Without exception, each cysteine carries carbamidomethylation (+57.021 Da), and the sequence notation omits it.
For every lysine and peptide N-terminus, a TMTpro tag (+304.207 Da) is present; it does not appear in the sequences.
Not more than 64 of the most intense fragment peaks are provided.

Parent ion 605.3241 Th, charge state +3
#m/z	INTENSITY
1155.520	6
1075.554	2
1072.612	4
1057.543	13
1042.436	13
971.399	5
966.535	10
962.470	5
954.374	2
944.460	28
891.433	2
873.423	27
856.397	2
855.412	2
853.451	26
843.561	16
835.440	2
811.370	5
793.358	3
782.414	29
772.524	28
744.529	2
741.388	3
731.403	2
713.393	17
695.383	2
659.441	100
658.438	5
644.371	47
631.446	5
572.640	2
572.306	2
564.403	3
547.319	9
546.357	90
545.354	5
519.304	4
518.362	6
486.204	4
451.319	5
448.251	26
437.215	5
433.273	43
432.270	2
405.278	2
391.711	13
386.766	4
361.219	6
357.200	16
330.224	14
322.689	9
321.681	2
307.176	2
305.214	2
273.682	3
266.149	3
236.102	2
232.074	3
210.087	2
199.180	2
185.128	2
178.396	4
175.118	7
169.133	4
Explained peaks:
- y1, 175.118
- y3, 361.219
- y4, 448.251
- y5, 547.319
- y6, 644.371
- y6^2, 322.689
- y7, 811.370
- y8, 971.399
- y8^2, 486.204
- y9, 1042.436
- y10, 1155.520
- b1, 433.273
- b2, 546.357
- b3, 659.441
- b4, 772.524
- b5, 843.561
- y7-98, 713.393
- y7-18, 793.358
- y7-98^2, 357.200
- y8-98, 873.423
- y8-17, 954.374
- y8-98^2, 437.215
- y9-98, 944.460
- y10-98, 1057.543
- b7-98, 1072.612
- a1, 405.278
- a2, 518.362
- a3, 631.446
- a4, 744.529
- IA internal, 185.128
- AC internal, 232.074
- tag ion, 305.214
Putative peptide: QILIACS(ph)PVSSVR (very high, 99%)
Modifications: phosphorylation on S7
Monoisotopic mass: 1812.9494 Da
Share of listed intensity explained: 76%
Backbone bonds with an ion: 11 of 12
Species: Homo sapiens

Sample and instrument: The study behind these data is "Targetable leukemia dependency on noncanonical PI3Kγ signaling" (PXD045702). organism=Homo sapiens. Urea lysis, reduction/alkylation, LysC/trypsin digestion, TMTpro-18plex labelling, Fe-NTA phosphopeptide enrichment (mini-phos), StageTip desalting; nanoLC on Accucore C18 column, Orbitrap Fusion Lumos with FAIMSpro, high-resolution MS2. Sample conditions: extract: phosphopeptide enrichment (Fe-NTA). Proteins were digested with trypsin. The peptide ions were fragmented by HCD; the mass spectrometer was Orbitrap Fusion Lumos.